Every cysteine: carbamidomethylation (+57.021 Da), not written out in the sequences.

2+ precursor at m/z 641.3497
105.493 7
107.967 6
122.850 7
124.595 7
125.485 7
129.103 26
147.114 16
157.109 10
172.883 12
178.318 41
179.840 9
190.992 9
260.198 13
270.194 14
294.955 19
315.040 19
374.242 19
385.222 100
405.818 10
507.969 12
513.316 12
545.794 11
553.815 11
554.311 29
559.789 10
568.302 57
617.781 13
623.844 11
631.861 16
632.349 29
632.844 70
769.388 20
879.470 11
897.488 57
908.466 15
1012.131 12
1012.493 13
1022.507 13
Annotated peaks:
147.114 → y1+ +K
260.198 → y2+ +L
374.242 → y3+ +N
769.388 → y6+ +HEE
897.488 → y7+ +K
270.194 → b2+ +RL
385.222 → b3+ +N[Deamidated]
513.316 → b4+ +K
908.466 → b7+ +HEE
1022.507 → b8+ +N
568.302 → b9++ +L
129.103 → y1-H2O+
879.470 → y7-H2O+
559.789 → b9-NH3++
632.349 → precursor-H2O++
632.844 → precursor-NH3++
Peptide call: RLN[Deamidated]KHEENLK
Confidence in the match: 0.99
Modified residues: deamidation on N3 | Precursor mass error: +0.9 ppm | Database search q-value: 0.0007 | Residues the ladder does not order: R1-L2, H5-E7

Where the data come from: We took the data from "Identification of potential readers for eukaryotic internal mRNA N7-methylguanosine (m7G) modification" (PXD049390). The analysed material came from Homo sapiens. The study looks for proteins that preferentially bind internal N7-methylguanosine (m7G) in mRNA. Biotinylated in vitro transcribed RNA probes carrying unmodified G or m7G were incubated with HepG2 cell lysate, and the streptavidin pull-downs were analysed by gel-fractionated protein mass spectrometry, one sample per probe split into 10 gel bands. Sample details: strain: HepG2; material: cell lysate; extract: biotinylated RNA probe streptavidin pull-down; fraction: gel band 08. The proteins underwent trypsin digestion. Analysis was carried out on Orbitrap Fusion Lumos.